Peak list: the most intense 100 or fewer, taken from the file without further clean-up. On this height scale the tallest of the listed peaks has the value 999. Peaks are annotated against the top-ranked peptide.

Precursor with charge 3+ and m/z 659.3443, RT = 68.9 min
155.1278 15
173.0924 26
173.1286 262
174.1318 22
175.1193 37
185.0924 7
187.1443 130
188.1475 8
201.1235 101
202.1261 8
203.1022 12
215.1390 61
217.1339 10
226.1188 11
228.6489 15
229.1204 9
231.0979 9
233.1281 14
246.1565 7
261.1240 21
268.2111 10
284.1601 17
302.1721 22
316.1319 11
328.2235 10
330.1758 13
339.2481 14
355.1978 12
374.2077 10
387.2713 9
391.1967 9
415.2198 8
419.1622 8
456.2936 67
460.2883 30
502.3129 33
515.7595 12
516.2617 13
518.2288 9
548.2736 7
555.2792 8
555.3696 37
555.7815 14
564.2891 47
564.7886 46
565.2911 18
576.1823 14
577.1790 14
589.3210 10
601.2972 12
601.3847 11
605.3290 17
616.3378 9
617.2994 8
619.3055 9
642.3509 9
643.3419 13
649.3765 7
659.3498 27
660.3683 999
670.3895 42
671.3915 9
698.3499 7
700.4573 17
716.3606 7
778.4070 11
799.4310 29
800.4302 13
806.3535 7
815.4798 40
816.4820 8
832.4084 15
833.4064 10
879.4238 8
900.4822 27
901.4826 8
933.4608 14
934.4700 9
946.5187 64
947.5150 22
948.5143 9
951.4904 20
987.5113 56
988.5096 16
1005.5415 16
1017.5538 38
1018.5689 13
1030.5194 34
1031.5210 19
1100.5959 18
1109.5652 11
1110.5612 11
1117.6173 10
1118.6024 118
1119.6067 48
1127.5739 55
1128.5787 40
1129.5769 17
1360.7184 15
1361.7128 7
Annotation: y1 +R at 175.12 | y3 +VI at 387.27 | y5 +SD at 589.32 | y7 +NE at 832.41 | y8 +T at 933.46 | y9 +P at 1030.52 | y9(2+) at 515.76 | y10 +P at 1127.57 | y10(2+) at 564.29 | b2 +TL at 215.14 | b3 +L at 328.22 | b5 +YN at 605.33 | b8 +PFP at 946.52 | y10-H2O at 1109.57 | y10-H2O(2+) at 555.28 | y10-NH3(2+) at 555.78 | a2 at 187.14 | p(2+) at 988.51 | LYN internal at 391.20 | SDVI internal at 415.22 | a2 isotope at 188.15 | y9(2+) isotope at 516.26 | y10(2+) isotope at 564.79 | y10(2+) 2nd isotope at 565.29 | y7 isotope at 833.41 | y8 isotope at 934.47 | b8 isotope at 947.52 | b8 2nd isotope at 948.51 | y9 isotope at 1031.52 | y10-H2O isotope at 1110.56 | y10 isotope at 1128.58 | y10 2nd isotope at 1129.58
Rank 1: TLLYNPFPPTNESDVIR (99%)
Modifications: none
Formula: C90H138N22O28
Theoretical neutral mass: 1975.0051 Da
Error: +3.0 ppm
Explained intensity: 24%
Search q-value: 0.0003
From protein: U3 small nucleolar RNA-associated protein 4 homolog (UTP4, Q969X6)
Position in protein: 618-634
Organism: Homo sapiens
Observed mass: 1975.011 Da
Residues whose order the peaks leave open: T1-L2, Y4-N5, P6-F7, N11-E12, S13-D14, V15-I16
Likely also present: TLTTMAPYLSTEDVPLAR, charge 3, m/z 660.34; its peaks: y2 at 246.16 | y4 at 456.29 | b5 at 548.27 | y6 at 670.39 | b7 at 716.36 | y7 at 799.43 | b8 at 879.42 | y8 at 900.48 | y9 at 987.51 | y10 at 1100.60 | y12 at 1360.72

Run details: Taxon: Homo sapiens. Conditions of this sample: strain: HAP1; material: cells; dose: 5 µM; time: 4 hours; extract: diGly (ubiquitin remnant) peptide enrichment. The digestion used trypsin. The peptide ions were fragmented by HCD; the mass spectrometer was Q Exactive Plus.